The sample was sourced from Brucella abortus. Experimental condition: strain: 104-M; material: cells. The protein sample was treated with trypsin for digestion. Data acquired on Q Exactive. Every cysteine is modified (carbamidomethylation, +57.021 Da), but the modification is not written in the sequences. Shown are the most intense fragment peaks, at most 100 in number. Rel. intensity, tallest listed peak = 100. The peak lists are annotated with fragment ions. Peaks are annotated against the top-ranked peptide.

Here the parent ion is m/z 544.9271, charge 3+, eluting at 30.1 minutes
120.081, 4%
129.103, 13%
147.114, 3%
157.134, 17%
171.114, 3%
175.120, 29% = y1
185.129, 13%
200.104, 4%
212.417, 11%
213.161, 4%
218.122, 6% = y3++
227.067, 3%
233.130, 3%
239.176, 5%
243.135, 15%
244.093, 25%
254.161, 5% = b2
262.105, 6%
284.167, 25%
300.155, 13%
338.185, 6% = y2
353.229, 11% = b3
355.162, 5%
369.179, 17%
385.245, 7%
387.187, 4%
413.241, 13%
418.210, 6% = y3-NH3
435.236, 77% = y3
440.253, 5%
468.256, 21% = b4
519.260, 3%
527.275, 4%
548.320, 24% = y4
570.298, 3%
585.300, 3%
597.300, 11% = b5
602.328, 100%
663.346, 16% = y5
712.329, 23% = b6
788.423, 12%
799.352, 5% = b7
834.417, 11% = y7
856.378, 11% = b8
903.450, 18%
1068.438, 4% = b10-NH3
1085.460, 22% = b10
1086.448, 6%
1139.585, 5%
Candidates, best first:
- RPVDEDSGNDLPYR - 99%
Precursor error: +3.4 ppm
Intensity explained: 43%
Bond coverage: 12 of 13
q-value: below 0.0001
Organism: Brucella abortus
Measured neutral mass: 1631.759 Da
Order taken from the database: R1-P2